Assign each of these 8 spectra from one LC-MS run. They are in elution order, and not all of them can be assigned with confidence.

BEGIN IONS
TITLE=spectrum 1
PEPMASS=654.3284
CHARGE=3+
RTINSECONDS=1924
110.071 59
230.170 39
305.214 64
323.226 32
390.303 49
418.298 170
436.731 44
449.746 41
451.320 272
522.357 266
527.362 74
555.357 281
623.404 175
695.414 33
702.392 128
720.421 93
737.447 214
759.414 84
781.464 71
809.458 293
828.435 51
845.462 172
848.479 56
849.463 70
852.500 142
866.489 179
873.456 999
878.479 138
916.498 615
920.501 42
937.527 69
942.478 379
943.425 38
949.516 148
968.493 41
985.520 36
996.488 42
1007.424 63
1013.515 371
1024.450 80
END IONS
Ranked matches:
#1 (+304.21)-IHM(+15.99)GNC(+47.98)AENTAK(+304.21)	good
Theoretical neutral mass: 1959.9639 Da | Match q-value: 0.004
Peak assignments:
Imm-H 110.071
cleaved tag 305.214
a1 390.303
b1 418.298
y1 451.320
y2 522.357
a2 527.362
b2 555.357
y3 623.404
b4-CH4SO 695.414
b3 702.392
y4-NH3 720.421
y4 737.447
b4 759.414
b5-CH4SO 809.458
a5 845.462
y5-H2O 848.479
y5-NH3 849.463
y5 866.489
b5 873.456
y6-NH3 920.501
y6 937.527
b6-NH3 1007.424
b6 1024.450

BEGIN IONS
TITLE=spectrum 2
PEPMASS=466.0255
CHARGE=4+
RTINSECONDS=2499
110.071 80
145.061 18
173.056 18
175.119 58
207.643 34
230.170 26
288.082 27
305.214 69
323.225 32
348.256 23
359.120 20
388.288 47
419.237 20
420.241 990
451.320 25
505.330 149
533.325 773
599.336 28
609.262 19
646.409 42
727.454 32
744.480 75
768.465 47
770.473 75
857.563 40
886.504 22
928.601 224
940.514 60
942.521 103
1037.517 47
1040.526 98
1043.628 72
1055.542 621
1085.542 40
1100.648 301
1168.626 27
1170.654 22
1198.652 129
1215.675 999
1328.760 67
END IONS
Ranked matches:
#1 (+304.21)-DIIN(+0.98)GDAIHK(+304.21)R	good
Theoretical neutral mass: 1860.0714 Da
Peak assignments:
Imm-H 110.071
internal-N(+0.98)G-CO 145.061
internal-N(+0.98)G 173.056
y1 175.119
internal-N(+0.98)GD 288.082
cleaved tag 305.214
internal-N(+0.98)GDA 359.120
b1 420.241
a2 505.330
b2 533.325
y8-H2O++ 599.336
b3 646.409
y3-NH3 727.454
y3 744.480
y4 857.563
y5 928.601
y6 1043.628
y7 1100.648
y8-NH3 1198.652
y8 1215.675
y9 1328.760

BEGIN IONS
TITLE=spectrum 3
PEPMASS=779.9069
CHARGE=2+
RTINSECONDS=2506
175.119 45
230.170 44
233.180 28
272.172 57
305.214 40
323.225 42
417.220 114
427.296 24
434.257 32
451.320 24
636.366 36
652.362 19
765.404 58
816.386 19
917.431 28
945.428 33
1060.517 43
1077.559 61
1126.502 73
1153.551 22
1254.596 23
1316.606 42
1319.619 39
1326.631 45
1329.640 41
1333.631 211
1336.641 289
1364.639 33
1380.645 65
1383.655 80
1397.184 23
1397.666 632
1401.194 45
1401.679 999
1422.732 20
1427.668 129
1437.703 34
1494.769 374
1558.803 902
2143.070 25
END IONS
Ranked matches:
#1 (+304.21)-TAMGEEYK(+304.21) + a sodium ion in place of a proton (+21.982 Da) (site open)	tentative
Peak assignments:
cleaved tag 305.214
y1 451.320
y3 765.404
a6 917.431
b6 945.428
y7 1153.551
precursor 1558.803

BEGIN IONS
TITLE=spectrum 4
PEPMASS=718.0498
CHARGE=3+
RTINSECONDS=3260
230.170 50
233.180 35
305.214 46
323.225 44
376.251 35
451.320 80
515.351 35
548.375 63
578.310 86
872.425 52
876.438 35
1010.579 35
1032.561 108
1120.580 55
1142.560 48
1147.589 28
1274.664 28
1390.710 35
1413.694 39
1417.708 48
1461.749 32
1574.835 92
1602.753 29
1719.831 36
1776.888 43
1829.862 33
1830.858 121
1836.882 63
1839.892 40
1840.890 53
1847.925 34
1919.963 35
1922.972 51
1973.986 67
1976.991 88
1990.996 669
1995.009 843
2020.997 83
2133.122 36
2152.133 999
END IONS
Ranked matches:
#1 (+304.21)-ASDLAGSVDTGSAGSVK(+304.21) and a sodium ion in place of a proton (+21.982 Da), position not fixed by the fragments	tentative
Peak assignments:
cleaved tag 305.214
b1 376.251
y1 451.320
b3 578.310
y8 1010.579
b9 1142.560
y9 1147.589
y12 1390.710
y13 1461.749
y14 1574.835
b15 1602.753
y16 1776.888
precursor 2152.133

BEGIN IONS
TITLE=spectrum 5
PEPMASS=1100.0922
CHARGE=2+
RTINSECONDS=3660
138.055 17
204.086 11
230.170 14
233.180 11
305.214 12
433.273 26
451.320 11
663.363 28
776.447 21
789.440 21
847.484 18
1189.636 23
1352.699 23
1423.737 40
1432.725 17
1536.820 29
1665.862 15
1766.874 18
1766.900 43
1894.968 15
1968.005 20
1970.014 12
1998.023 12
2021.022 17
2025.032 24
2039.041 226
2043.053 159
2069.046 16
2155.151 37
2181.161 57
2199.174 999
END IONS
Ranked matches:
#1 (+304.21)-QTEIAYGTLEAGSTK(+304.21) with a sodium ion in place of a proton (+21.982 Da); the site is not settled	tentative
Peak assignments:
cleaved tag 305.214
b1 433.273
y1 451.320
b3 663.363
b4 776.447
b5 847.484
y9 1189.636
y10 1352.699
y11 1423.737
b10 1432.725
y12 1536.820
y13 1665.862
y14 1766.900
precursor 2199.174

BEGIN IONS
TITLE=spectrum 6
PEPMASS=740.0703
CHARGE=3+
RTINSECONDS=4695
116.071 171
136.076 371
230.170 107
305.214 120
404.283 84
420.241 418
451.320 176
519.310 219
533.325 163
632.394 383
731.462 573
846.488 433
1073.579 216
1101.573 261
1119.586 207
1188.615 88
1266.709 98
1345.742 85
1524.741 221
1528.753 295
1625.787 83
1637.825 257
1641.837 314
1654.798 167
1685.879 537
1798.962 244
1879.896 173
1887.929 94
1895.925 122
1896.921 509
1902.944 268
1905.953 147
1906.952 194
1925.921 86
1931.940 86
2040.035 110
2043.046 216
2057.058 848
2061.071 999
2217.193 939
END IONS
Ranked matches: no confident match

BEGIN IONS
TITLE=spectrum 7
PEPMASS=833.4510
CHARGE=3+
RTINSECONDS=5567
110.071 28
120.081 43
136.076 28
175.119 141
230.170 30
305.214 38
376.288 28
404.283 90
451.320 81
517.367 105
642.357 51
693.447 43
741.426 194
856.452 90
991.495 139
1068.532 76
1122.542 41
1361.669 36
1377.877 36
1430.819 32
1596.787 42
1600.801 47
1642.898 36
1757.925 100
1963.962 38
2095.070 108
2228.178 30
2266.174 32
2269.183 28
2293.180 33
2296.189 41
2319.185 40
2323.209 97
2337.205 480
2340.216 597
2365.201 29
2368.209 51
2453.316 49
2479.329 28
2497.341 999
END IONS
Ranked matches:
#1 (+304.21)-VLPPVPTEGLTPDDVPALADR + a sodium ion in place of a proton (+21.982 Da) (site open)	tentative
Peak assignments:
y1 175.119
cleaved tag 305.214
a1 376.288
b1 404.283
b2 517.367
y6 642.357
y7 741.426
y8 856.452
y19++ 991.495
y10 1068.532
b11 1430.819
b13 1642.898
b14 1757.925
y19-H2O 1963.962
y20 2095.070

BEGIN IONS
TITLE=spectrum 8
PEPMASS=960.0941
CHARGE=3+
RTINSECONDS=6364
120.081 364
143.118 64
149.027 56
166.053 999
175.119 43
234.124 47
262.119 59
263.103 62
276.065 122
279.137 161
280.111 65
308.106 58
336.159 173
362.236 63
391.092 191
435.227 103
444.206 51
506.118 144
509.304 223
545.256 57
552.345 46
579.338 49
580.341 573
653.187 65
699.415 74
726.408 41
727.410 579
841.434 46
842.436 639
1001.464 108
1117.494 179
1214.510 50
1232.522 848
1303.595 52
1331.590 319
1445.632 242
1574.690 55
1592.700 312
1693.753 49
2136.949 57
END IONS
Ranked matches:
#1 (+304.21)-GFAFDC(+57.02)DDVNFTTDNLC(+57.02)FVGLM(+15.99)	firm
Theoretical neutral mass: 2877.2620 Da | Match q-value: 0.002 | Cleavage: one end was not made by the enzyme
Peak assignments:
Imm-F 120.081
y1 166.053
internal-NF-CO 234.124
internal-NF 262.119
internal-FD 263.103
internal-DC(+57.02) 276.065
y2 279.137
internal-C(+57.02)F-CO 280.111
internal-C(+57.02)F 308.106
y3 336.159
b1 362.236
internal-DC(+57.02)D 391.092
y4 435.227
internal-TDNL 444.206
internal-DC(+57.02)DD 506.118
b2 509.304
a3 552.345
b3 580.341
a4 699.415
b4 727.410
b5 842.436
b7 1117.494
b8-H2O 1214.510
b8 1232.522
a9 1303.595
b9 1331.590
b10 1445.632
b11-H2O 1574.690
b11 1592.700
b12 1693.753
b16 2136.949

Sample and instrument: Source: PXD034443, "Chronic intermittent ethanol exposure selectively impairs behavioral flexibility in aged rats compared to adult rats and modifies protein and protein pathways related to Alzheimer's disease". The sample comes from Rattus norvegicus. Protease used: trypsin. The data come from Q Exactive HF.